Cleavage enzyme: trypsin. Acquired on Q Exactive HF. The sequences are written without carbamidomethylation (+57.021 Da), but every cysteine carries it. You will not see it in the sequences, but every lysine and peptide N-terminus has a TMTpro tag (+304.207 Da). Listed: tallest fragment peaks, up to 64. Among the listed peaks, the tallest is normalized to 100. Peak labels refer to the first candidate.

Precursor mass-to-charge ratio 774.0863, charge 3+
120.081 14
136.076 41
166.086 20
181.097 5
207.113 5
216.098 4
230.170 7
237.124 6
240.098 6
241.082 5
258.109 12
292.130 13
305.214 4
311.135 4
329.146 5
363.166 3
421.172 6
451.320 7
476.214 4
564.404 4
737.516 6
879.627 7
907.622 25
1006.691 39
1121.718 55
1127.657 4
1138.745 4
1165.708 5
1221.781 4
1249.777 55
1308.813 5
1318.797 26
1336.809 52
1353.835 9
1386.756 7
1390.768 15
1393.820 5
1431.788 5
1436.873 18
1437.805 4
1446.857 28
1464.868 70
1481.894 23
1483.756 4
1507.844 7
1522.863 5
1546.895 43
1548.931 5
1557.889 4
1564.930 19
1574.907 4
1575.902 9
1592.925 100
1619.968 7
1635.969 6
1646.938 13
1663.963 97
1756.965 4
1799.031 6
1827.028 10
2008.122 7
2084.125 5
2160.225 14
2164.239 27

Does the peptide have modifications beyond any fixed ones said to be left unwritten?
Modifications to report: none.

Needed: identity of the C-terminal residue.
The residue is phenylalanine (F).

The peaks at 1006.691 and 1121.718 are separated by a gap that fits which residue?
The spacing of 115.027 matches aspartate (D), whose residue mass is 115.027.

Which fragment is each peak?
y1 (166.086); y2 (237.124); b1 (737.516); b3 (907.622); b4 (1006.691); b5 (1121.718); b6 (1249.777); b7 (1336.809); b8 (1464.868); b9 (1592.925); b10 (1663.963); b11 (1827.028); b13 (2084.125); y4-H2O (476.214); b7-H2O (1318.797); b8-H2O (1446.857); b9-H2O (1574.907); b9-NH3 (1575.902); b10-NH3 (1646.938); a3 (879.627); a6 (1221.781); a7 (1308.813); a8 (1436.873); a9 (1564.930); a10 (1635.969); a11 (1799.031); int QS (216.098); int QE-H2O (240.098); int QE (258.109); int YQ (292.130); int QEA-H2O (311.135); int QEA (329.146); int QAY (363.166); int YQE (421.172); imm. F (120.081); imm. Y (136.076); tag ion (305.214)

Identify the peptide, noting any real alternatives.
* KGIVDQSQQAYQEAF (0.99)

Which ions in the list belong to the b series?
b1, b3, b4, b5, b6, b7, b8, b9, b10, b11 and b13.

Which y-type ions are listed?
y1 and y2.

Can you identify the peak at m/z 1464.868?
You are looking at b8 at m/z 1464.868, which corresponds to the first 8 residues (KGIVDQSQ), charge 1+.

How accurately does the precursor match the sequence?
Calculated m/z 774.0858 implies an error of +0.6 ppm.